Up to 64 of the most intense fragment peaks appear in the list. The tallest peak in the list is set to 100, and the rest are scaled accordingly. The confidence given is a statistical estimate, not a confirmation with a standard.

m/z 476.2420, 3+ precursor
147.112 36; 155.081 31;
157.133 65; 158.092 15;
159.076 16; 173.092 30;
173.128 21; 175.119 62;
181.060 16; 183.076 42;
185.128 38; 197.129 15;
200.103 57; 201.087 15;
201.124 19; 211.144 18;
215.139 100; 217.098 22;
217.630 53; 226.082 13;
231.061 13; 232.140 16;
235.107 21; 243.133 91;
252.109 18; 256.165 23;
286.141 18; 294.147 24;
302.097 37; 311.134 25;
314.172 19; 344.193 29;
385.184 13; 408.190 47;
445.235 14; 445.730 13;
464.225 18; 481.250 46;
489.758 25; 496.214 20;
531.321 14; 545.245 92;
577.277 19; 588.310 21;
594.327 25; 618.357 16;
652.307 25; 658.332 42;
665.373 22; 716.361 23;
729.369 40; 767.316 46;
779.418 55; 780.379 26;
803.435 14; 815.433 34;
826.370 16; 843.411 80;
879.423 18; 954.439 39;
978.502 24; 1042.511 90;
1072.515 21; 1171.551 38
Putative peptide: AALEAQNALHNM(ox)K (confident)
Elemental formula: C59H99N19O20S; Monoisotopic mass: 1425.7034 Da; Mass error: +0.5 ppm; Matched intensity: 38%; Cleavages seen: 9 of 12; From protein: CUGBP Elav-like family member 1 (CELF1, Q92879)
Peaks accounted for: 147.112 y1, 294.147 y2, 408.190 y3, 545.245 y4, 658.332 y5, 729.369 y6, 843.411 y7, 1042.511 y9, 1171.551 y10, 256.165 b3, 344.193 y3-CH4SO, 481.250 y4-CH4SO, 665.373 y6-CH4SO, 779.418 y7-CH4SO, 954.439 y8-NH3, 978.502 y9-CH4SO, 577.277 y10-H2O++, 314.172 int ALE, 385.184 int AQNA

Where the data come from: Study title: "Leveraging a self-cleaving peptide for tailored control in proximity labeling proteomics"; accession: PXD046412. Organism of origin: Homo sapiens. Sample conditions: material: cells; extract: streptavidin pull-down of biotinylated proteins. Digestion protease: trypsin. Instrument | Q Exactive HF. Charge deconvolution was applied to those fragments whose charge was readable.